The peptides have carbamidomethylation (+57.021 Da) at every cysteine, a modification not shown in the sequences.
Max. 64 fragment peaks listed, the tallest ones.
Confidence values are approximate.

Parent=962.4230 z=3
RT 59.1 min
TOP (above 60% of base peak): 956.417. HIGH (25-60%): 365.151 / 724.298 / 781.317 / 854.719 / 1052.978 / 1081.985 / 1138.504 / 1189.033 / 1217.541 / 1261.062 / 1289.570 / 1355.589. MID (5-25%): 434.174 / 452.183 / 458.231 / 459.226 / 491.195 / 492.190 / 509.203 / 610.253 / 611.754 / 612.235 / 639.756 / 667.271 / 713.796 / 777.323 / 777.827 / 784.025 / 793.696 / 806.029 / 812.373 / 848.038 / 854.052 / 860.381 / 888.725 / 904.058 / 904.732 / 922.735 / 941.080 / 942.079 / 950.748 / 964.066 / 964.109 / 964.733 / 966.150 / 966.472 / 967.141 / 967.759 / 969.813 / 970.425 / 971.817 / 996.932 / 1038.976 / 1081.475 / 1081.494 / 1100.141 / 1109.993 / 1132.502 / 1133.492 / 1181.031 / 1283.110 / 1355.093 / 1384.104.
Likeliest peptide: KEAESCDCLQGFQLTHSLGGGTGSGMGT [0.90]
Mods: only the fixed ones
Calculated monoisotopic mass: 2884.2426 Da
Intensity explained: 61%
Measured neutral mass: 2884.247 Da
Specificity: one end was not made by the enzyme
Order not fixed by the main ion series: K1-E4, S5-G11, F12-Q13, L14-L18, G27-T28
Marked peaks: 365.151 y_4 | 434.174 y_5-H2O | 452.183 y_5 | 458.231 b_4 | 491.195 y_6-H2O | 509.203 y_6 | 610.253 y_7 | 639.756 b_11++ | 667.271 y_8 | 724.298 y_9 | 777.323 b_13++ | 777.827 b_13++ isotope | 781.317 y_10 | 956.417 precursor-H2O+++ | 1052.978 b_18++ | 1081.494 b_19++ | 1081.985 y_22-H2O++ | 1109.993 b_20++ | 1138.504 b_21++ | 1189.033 b_22++ | 1217.541 b_23++ | 1261.062 b_24++ | 1289.570 b_25++ | 1355.093 b_26++ | 1355.589 b_26++ isotope

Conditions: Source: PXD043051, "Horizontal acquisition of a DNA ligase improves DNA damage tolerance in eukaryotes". Taxonomy: Adineta vaga. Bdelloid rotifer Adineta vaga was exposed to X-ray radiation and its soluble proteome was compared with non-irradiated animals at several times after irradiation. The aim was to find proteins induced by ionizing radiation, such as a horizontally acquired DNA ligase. Proteins were digested with trypsin. Instrument | timsTOF Pro.